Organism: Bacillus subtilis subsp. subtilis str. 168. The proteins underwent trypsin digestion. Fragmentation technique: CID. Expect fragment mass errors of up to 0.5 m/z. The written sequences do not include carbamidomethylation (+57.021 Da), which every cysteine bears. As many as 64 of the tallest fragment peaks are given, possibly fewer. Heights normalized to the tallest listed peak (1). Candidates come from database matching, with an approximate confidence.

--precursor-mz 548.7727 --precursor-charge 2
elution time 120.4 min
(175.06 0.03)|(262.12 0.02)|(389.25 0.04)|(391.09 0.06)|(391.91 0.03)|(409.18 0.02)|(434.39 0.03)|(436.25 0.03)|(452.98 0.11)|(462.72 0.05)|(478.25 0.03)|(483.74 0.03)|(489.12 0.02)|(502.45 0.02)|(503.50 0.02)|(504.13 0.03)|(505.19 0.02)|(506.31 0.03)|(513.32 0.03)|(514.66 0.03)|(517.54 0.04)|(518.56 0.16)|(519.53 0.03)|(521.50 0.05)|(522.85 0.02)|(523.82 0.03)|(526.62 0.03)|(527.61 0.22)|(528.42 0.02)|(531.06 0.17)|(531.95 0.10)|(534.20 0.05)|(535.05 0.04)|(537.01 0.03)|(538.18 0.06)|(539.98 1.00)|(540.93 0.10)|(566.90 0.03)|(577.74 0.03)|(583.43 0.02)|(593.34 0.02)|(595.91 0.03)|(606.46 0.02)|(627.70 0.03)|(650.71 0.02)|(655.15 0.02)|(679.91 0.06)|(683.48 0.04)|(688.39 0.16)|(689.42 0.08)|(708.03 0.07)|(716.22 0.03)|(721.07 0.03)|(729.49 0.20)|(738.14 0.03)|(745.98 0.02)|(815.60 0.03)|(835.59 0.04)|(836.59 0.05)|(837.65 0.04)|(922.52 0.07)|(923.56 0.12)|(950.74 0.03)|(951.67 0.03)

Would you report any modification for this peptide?
Reportable modification: yes; carbamylation on the N-terminus.

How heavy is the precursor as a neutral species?
1095.531 Da, obtained as 2 × (m/z − 1.00728).

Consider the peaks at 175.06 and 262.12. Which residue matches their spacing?
The difference is 87.06, which corresponds to serine (S), residue mass 87.03.

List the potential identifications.
1. [Carbamyl]-MSFGELELK (0.85)

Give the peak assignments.
539.98 is precursor-H2O++, 688.39 is y6, 452.98 is y8-H2O++, 689.42 is y6 isotope, 391.09 is b3-H2O, 389.25 is y3, 835.59 is y7, 175.06 is b1, 502.45 is y4, 409.18 is b3, 262.12 is b2

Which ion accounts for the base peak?
What appears at m/z 539.98 is precursor-H2O++, namely the whole peptide after loss of water.

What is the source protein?
Uncharacterized beta-barrel protein YwiB (ywiB, O07624), residues 89 to 97.

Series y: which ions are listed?
y3, y4, y6 and y7.